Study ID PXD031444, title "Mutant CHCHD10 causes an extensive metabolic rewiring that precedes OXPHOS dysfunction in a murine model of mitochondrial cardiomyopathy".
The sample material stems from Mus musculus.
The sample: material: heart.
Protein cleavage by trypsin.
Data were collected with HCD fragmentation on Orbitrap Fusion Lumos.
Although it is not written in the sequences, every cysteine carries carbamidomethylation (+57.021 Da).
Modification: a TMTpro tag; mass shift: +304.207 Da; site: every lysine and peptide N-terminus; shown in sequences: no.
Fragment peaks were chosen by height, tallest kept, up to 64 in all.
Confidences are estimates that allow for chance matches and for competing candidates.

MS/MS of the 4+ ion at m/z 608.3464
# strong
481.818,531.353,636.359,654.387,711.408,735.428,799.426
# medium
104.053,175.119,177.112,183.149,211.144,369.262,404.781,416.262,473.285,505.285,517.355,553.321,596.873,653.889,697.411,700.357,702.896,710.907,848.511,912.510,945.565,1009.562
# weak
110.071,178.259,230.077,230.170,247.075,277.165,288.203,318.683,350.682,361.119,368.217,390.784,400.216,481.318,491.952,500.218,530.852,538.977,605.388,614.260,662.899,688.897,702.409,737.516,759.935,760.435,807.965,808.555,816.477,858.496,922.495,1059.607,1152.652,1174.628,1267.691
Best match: KAPGVMDNPLVM[Oxidation]HQLR
Chance of being right: 99%
Next best: none found
Modified residues: oxidation on M12
Molecular formula: C94[13C]14H182N26[15N]4O28S2
Theoretical neutral mass: 2429.3532 Da
Precursor mass error: +1.3 ppm
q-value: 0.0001
Source protein: Myosin-6 (Myh6, Q02566)
Residues: 681-696
Precursor neutral mass: 2429.356 Da
Assigned peaks: immonium M 104.053 | immonium H 110.071 | y1 175.119 | int PL-CO 183.149 | int PL 211.144 | int DN 230.077 | int MD 247.075 | y4^2+ 277.165 | y2 288.203 | y5-CH4SO^2+ 318.683 | y5^2+ 350.682 | int MDN 361.119 | y6-CH4SO^2+ 368.217 | b1^2+ 369.262 | y6^2+ 400.216 | b2^2+ 404.781 | y3 416.262 | y8-CH4SO^2+ 473.285 | b4^2+ 481.818 | int PGVMD 500.218 | y8^2+ 505.285 | b5^2+ 531.353 | y4 553.321 | b6^2+ 596.873 | int PGVMDN 614.260 | y5-CH4SO 636.359 | b7^2+ 654.387 | y5 700.357 | b8-H2O^2+ 702.409 | b8-NH3^2+ 702.896 | b8^2+ 711.408 | y6-CH4SO 735.428 | b1 737.516 | b9^2+ 759.935 | b9^2+ M+1 760.435 | y6 799.426 | b10-NH3^2+ 807.965 | b2 808.555 | b10^2+ 816.477 | y7-CH4SO 848.511 | y7 912.510 | y8-CH4SO 945.565 | y8 1009.562 | y9-CH4SO 1059.607 | y10-CH4SO 1174.628